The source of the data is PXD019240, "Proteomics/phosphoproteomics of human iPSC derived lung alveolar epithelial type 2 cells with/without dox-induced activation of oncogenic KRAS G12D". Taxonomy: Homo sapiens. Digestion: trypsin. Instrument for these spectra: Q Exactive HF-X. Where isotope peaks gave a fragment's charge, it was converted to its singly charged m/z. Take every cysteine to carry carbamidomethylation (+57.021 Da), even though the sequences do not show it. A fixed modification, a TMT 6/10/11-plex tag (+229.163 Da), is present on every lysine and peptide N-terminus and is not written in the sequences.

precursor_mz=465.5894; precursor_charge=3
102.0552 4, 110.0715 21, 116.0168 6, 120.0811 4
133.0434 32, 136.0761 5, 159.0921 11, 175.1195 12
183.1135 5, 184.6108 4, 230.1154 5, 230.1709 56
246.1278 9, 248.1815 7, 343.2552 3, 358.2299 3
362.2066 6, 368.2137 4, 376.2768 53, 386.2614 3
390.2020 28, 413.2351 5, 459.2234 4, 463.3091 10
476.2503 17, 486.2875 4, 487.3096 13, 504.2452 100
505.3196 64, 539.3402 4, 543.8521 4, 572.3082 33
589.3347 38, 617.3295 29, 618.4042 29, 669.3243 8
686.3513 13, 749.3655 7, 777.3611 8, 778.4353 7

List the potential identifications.
CNICIEK, probability 99%

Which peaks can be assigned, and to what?
b2 at 504.2452, y2 at 505.3196, intact tag at 230.1709, y1 at 376.2768, a3 at 589.3347, imm C(cam) at 133.0434, b3 at 617.3295, y3 at 618.4042, b1 at 390.2020, a2 at 476.2503, y2-H2O at 487.3096, b4 at 777.3611, a4 at 749.3655, y4 at 778.4353, a1 at 362.2066, imm E at 102.0552

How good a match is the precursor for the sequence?
Calculated m/z: 465.5894; error: 0.0 ppm.

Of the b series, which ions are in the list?
b1, b2, b3 and b4.